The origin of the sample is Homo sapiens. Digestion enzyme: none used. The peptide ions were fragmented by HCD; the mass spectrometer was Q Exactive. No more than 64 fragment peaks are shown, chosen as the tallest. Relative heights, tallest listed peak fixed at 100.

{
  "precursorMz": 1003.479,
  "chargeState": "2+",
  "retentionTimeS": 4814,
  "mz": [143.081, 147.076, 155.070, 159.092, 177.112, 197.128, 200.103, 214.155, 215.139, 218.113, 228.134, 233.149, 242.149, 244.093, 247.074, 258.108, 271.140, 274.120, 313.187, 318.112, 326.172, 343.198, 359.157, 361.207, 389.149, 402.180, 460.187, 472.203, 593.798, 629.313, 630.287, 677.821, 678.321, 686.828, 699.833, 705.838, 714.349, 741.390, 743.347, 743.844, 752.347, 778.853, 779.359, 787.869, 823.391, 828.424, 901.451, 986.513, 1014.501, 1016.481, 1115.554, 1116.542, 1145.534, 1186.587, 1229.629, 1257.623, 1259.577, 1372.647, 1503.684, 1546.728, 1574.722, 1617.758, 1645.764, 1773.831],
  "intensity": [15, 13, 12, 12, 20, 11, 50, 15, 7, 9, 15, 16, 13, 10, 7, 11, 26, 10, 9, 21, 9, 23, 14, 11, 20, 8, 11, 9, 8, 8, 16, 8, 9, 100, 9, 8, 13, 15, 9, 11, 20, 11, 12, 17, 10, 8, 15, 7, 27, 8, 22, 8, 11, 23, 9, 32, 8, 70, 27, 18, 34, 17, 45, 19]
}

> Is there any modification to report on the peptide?
The answer is no.

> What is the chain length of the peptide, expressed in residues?
It has 18 residues.

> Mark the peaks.
686.828: b12++
1372.647: b12+
200.103: internal AQ
1645.764: b15+
1574.722: b14+
1257.623: b11+
1014.501: b8+
1503.684: b13+
271.140: internal AAQ
343.198: y3-H2O+
1186.587: b10+
1115.554: b9+
318.112: internal ADM
389.149: internal AADM
752.347: b13++
1773.831: b16+
1546.728: a14+
787.869: b14++
1617.758: a15+
233.149: y2+
741.390: b6+
143.081: internal AA
228.134: b2+
214.155: internal QI-CO
359.157: internal TAAD
242.149: internal QI
779.359: b14-NH3++
159.092: imm(W)
743.844: b13-NH3++
258.108: internal AAD
361.207: y3+
778.853: b14-H2O++
823.391: b15++
274.120: internal SW
244.093: internal NE
313.187: internal AQI
678.321: b12-NH3++
1229.629: a11+
743.347: b13-H2O++
472.203: b4+
677.821: b12-H2O++
828.424: b7+
402.180: internal MAAQ
593.798: b10++
629.313: b11++
247.074: internal DM
215.139: y2-H2O+

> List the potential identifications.
  LNEDLRSWTAADMAAQIT (0.90)